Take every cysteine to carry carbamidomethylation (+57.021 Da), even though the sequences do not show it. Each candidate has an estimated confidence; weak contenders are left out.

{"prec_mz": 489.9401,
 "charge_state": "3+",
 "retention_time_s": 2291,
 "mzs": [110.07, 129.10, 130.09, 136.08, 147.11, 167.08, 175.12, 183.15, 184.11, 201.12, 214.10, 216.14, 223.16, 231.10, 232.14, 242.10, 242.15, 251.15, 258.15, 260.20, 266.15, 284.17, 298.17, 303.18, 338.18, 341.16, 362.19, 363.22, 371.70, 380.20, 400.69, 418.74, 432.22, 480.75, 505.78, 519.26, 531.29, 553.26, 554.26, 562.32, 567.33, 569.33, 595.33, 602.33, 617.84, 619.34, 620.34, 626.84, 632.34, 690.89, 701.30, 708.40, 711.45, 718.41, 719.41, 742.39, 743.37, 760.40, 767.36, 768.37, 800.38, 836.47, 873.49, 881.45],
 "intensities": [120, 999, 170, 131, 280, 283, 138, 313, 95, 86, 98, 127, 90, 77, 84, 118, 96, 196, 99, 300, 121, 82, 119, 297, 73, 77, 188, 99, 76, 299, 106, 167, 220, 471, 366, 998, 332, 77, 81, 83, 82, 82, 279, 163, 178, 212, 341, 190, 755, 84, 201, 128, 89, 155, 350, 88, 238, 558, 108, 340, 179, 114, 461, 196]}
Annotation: y1 = 175.12; y2 = 232.14; y3 = 303.18; y4 = 432.22; y5 = 519.26; y6 = 632.34; y7 = 760.40; y8 = 873.49; y9++ = 505.78; y10++ = 562.32; y11++ = 626.84; y12++ = 690.89; b2 = 216.14; b5 = 595.33; b5++ = 298.17; b6 = 708.40; b7 = 836.47; b7++ = 418.74; y7-H2O = 742.39; y7-NH3 = 743.37; y7-H2O++ = 371.70; y11-H2O++ = 617.84; a5 = 567.33; int IS = 201.12; int LH-CO = 223.16; int LQ = 242.15; int LH = 251.15; int KE = 258.15; int ELH-H2O = 362.19; int ELH = 380.20; Imm-H = 110.07
Hits:
* SKELHLQISEAGR, 99%
Theoretical neutral mass: 1466.7841 Da; Intensity explained: 51%; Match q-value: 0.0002; Protein match: C2 domain-containing protein 2 (C2CD2, Q9Y426); Protein's organism: Homo sapiens; Stretches of unproven order: none

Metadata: Sample: Homo sapiens. Proteins were cut into peptides with trypsin. Instrument used: Orbitrap Fusion Lumos. Fragmentation used: HCD.